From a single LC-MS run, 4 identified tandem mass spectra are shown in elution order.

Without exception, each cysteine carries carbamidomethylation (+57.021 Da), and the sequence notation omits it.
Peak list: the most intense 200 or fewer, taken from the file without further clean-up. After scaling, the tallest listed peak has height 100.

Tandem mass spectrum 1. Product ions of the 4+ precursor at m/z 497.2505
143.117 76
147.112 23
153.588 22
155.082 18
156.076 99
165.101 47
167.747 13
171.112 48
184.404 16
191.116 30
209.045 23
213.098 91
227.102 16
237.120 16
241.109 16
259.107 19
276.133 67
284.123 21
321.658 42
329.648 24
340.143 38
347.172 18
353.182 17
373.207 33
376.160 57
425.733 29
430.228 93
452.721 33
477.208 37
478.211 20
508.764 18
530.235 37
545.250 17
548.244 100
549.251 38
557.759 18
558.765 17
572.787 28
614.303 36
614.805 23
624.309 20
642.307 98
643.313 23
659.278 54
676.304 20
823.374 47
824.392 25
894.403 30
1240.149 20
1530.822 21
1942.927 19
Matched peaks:
- 147.112: y1+
- 373.207: y3+
- 430.228: y4+
- 545.250: y5+
- 642.307: y6+
- 321.658: y6++
- 572.787: b10++
- 614.303: b11-H2O++
- 284.123: int GPE
- 340.143: int AMH
- 614.805: b11-H2O++ iso1
- 643.313: y6+ iso1
Best match: IAMHLANQHQTVPDGPEK
Conf.: 90%
Close rivals: none

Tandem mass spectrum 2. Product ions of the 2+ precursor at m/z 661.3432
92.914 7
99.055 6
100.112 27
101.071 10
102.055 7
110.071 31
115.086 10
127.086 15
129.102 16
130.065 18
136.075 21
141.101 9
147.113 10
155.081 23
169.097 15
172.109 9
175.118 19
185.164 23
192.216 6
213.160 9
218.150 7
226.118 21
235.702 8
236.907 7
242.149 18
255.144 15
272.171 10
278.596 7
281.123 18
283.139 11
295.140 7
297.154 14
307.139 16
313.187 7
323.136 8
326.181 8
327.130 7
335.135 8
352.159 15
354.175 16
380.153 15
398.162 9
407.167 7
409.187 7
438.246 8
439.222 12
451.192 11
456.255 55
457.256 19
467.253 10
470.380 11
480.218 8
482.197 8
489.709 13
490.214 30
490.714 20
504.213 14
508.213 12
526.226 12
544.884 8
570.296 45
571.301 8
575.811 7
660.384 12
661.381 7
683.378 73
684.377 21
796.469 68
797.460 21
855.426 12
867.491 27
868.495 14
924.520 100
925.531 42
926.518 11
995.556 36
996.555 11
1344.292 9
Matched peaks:
- 175.118: y1+
- 272.171: y2+
- 456.255: y4+
- 570.296: y5+
- 683.378: y6+
- 796.469: y7+
- 867.491: y8+
- 924.520: y9+
- 995.556: y10+
- 327.130: b4+
- 398.162: b5+
- 526.226: b7+
- 255.144: y2-NH3+
- 438.246: y4-H2O+
- 439.222: y4-NH3+
- 380.153: b5-H2O+
- 508.213: b7-H2O+
- 127.086: int GP-CO
- 141.101: int PA-CO
- 155.081: int GP
- 169.097: int PA
- 226.118: int GPA
- 242.149: int GAI
- 283.139: int GPAG
- 297.154: int PAGA
- 313.187: int AGAI
- 457.256: y4+ iso1
- 571.301: y5+ iso1
- 684.377: y6+ iso1
- 868.495: y8+ iso1
- 925.531: y9+ iso1
- 996.555: y10+ iso1
Best match: GDGPAGAILNPSPR
Conf.: 99%
Close rivals: none

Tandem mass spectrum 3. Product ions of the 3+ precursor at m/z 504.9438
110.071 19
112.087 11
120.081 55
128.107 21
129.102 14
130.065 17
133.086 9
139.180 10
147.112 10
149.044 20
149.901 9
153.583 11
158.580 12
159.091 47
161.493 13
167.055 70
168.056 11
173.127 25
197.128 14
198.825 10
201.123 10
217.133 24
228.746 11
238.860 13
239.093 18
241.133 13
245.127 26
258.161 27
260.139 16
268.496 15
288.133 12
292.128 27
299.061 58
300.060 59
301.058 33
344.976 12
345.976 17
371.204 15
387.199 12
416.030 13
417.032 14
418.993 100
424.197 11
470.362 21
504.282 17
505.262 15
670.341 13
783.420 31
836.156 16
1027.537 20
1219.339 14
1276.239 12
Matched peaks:
- 147.112: y1+
- 371.204: y3+
- 670.341: y6+
- 783.420: y7+
- 1027.537: y9+
- 201.123: b2+
- 387.199: b3+
- 129.102: y1-H2O+
- 173.127: a2+
- 110.071: imm(H)
- 120.081: imm(F)
- 159.091: imm(W)
Best match: VTWVPFIDALHSK
Conf.: 99%
Close rivals: none

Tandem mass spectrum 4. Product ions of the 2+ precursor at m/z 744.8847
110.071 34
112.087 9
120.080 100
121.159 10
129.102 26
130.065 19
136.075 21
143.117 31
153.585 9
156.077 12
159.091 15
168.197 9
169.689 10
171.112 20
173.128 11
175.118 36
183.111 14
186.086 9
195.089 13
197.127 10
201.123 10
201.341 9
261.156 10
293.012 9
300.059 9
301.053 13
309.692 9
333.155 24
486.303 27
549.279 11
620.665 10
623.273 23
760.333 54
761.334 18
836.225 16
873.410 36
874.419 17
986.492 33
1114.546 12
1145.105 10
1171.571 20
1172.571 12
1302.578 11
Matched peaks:
- 175.118: y1+
- 623.273: y5+
- 760.333: y6+
- 873.410: y7+
- 986.492: y8+
- 1114.546: y9+
- 1171.571: y10+
- 171.112: b2+
- 549.279: y9-NH3++
- 143.117: a2+
- 186.086: int GQ
- 261.156: int LF
- 110.071: imm(H)
- 120.080: imm(F)
- 761.334: y6+ iso1
- 874.419: y7+ iso1
- 1172.571: y10+ iso1
Best match: GLFGQLLHSMTER
Conf.: 99%
Close rivals: none

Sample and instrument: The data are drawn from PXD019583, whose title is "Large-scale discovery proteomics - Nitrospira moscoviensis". Sample organism: Nitrospira moscoviensis. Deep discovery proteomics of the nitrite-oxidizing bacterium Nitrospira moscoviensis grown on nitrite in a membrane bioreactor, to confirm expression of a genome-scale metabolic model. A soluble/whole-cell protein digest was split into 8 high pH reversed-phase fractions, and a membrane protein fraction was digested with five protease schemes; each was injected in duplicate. Sample conditions: run type: fraction series; strain: M-1; genome: NZ_CP011801.1; material: cells; medium: NOB mineral salts medium with nitrite; setting: membrane bioreactor, steady state; extract: soluble protein fraction, high pH reversed-phase fractionated; fraction: high pH fraction 8. Digestion was done with trypsin. The experiment used Q Exactive as its mass spectrometer.